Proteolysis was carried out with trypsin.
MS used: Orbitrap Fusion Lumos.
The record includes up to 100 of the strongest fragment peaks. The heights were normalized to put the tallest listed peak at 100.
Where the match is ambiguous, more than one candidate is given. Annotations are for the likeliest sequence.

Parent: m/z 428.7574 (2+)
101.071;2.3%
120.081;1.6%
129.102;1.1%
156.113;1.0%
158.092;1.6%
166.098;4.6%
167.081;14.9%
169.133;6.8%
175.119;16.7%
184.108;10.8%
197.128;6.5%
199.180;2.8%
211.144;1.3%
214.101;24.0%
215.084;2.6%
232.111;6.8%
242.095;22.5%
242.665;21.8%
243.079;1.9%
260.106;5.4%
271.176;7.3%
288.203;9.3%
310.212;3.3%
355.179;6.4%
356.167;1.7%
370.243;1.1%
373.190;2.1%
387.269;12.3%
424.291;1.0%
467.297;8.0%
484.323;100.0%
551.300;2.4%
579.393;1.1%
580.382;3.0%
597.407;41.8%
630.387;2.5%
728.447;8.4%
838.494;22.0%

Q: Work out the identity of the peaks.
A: y1 = 175.119, y2 = 288.203, y3 = 387.269, y4 = 484.323, y4++ = 242.665, y5 = 597.407, y6 = 728.447, b2 = 260.106, b3 = 373.190, y1-NH3 = 158.092, y2-NH3 = 271.176, y3-NH3 = 370.243, y4-NH3 = 467.297, y5-NH3 = 580.382, b2-H2O = 242.095, b2-NH3 = 243.079, b3-H2O = 355.179, b3-NH3 = 356.167, b5-H2O = 551.300, a1 = 101.071, a2 = 232.111, int(PV-CO) = 169.133, int(PV) = 197.128, int(LP) = 211.144, int(LPV) = 310.212

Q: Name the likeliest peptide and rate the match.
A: QMLPVIR
Match probability: 0.99
Not ruled out: n/a

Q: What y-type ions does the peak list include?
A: y1, y2, y3, y4, y5 and y6.

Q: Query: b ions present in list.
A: b2 and b3.

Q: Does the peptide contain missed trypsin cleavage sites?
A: The peptide contains none.